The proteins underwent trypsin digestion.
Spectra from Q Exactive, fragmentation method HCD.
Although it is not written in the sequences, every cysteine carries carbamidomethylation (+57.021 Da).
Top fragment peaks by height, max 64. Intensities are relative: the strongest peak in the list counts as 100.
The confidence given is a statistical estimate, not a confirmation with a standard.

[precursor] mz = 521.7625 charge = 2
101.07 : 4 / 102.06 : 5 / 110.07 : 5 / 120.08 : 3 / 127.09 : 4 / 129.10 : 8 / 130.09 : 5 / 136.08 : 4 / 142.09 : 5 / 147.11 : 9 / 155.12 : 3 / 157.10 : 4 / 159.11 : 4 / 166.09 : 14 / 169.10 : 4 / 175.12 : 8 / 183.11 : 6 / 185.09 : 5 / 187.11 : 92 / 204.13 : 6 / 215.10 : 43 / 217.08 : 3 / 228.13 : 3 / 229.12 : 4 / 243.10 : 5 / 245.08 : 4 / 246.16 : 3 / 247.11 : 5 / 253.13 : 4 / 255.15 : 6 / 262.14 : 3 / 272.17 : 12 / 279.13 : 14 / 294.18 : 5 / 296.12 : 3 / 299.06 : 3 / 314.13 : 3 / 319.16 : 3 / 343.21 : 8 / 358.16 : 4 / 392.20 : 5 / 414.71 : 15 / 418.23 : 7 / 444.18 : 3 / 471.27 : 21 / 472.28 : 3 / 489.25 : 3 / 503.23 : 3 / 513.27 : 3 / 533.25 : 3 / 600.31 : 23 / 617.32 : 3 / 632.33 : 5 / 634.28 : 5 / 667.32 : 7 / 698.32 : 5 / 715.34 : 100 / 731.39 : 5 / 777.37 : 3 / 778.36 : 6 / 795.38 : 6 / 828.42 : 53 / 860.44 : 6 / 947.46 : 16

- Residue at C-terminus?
  R = arginine.

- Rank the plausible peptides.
  DVLN[+0.9840]EQAPR
Est. probability: 0.99

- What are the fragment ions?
  175.12 y1, 272.17 y2, 343.21 y3, 471.27 y4, 600.31 y5, 715.34 y6, 828.42 y7, 414.71 y7++, 215.10 b2, 255.15 y2-NH3, 698.32 y6-NH3, 187.11 a2, 169.10 internal-AP, 217.08 internal-N[+0.9840]E-CO, 229.12 internal-LN[+0.9840], 245.08 internal-N[+0.9840]E, 101.07 Q immonium, 102.06 E immonium